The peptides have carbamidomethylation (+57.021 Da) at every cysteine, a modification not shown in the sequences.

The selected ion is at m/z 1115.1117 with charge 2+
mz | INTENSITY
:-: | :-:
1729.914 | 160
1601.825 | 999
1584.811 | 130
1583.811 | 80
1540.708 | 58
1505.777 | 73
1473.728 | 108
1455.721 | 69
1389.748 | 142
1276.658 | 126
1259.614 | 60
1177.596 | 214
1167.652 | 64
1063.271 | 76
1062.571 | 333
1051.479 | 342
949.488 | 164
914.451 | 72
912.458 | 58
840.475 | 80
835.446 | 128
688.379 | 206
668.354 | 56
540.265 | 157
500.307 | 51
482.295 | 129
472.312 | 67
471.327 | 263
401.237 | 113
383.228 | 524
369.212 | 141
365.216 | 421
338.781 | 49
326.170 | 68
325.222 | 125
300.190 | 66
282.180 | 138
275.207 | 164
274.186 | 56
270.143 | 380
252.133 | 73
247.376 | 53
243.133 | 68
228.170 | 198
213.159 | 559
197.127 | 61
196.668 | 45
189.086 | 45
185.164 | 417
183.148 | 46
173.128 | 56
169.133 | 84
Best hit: IVSTVKPDLVDINFGCPVKK
Probability correct: 0.99
Elemental formula: C101H169N25O29S
Theoretical neutral mass: 2228.2239 Da
Share of listed intensity explained: 72%
From protein: tRNA-dihydrouridine synthase (Fjoh_1074, A5FL15)
Measured neutral mass: 2228.209 Da
Order taken from the database: I1-V2, P7-D8, G15-C16, P17-V18
Interpreted peaks: 275.207 = y2; 471.327 = y4; 688.379 = y6; 835.446 = y7; 949.488 = y8; 1062.571 = y9; 1177.596 = y10; 1276.658 = y11; 1389.748 = y12; 1601.825 = y14; 1729.914 = y15; 213.159 = b2; 300.190 = b3; 401.237 = b4; 500.307 = b5; 840.475 = b8; 1167.652 = b11; 1583.811 = y14-H2O; 1584.811 = y14-NH3; 282.180 = b3-H2O; 383.228 = b4-H2O; 482.295 = b5-H2O; 185.164 = a2; 472.312 = a5; 169.133 = PV-CO internal; 189.086 = ST internal; 197.127 = PV internal; 228.170 = VK internal; 325.222 = VKP internal; 326.170 = PDL internal; 540.265 = PDLVD internal

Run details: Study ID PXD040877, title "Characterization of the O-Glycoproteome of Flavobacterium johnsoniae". Sample species: Flavobacterium johnsoniae UW101. Recorded for this sample: strain: UW101; material: soluble fraction; extract: SDS-PAGE gel bands, trypsin digest. Cleaved with trypsin. Source instrument: Orbitrap Fusion Lumos.